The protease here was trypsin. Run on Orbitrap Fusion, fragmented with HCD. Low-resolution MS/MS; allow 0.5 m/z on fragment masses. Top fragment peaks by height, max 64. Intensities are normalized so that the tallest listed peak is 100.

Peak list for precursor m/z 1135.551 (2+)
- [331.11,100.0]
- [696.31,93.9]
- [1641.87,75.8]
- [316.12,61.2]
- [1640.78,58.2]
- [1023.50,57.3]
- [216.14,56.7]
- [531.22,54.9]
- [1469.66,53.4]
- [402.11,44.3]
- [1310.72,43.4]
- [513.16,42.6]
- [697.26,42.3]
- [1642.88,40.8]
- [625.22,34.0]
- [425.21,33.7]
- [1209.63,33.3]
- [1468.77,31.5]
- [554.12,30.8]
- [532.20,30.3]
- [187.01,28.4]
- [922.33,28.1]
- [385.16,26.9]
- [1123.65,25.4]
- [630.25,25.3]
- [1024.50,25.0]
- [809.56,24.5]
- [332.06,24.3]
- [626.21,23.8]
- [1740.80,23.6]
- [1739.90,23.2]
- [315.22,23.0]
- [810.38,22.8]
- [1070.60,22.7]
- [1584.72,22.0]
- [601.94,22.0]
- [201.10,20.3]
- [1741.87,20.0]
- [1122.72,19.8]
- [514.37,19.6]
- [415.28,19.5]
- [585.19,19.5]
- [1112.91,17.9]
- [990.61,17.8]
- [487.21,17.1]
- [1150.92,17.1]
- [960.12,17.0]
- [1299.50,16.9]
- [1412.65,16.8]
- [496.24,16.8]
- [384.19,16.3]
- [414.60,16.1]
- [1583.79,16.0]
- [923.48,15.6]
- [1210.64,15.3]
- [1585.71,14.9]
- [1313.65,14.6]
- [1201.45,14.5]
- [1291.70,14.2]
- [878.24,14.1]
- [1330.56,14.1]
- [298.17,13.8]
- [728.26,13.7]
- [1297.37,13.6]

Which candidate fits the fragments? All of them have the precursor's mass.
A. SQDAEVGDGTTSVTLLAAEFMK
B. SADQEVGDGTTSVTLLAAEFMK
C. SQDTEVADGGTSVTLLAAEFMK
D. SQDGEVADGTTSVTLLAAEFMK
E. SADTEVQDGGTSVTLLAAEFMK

Candidate A.

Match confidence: 99%
What each peak is: 216.14 is b2 | 331.11 is b3 | 384.19 is b4-H2O | 385.16 is b4-NH3 | 402.11 is b4 | 425.21 is y3 | 513.16 is b5-H2O | 531.22 is b5 | 554.12 is y4 | 625.22 is y5 | 630.25 is b6 | 696.31 is y6 | 697.26 is y6 iso1 | 809.56 is y7 | 1023.50 is y9 | 1024.50 is y9 iso1 | 1122.72 is y10 | 1209.63 is y11 | 1210.64 is y11 iso1 | 1310.72 is y12 | 1330.56 is b14-H2O | 1468.77 is y14 | 1583.79 is y15 | 1640.78 is y16 | 1739.90 is y17 | 1740.80 is y17 iso1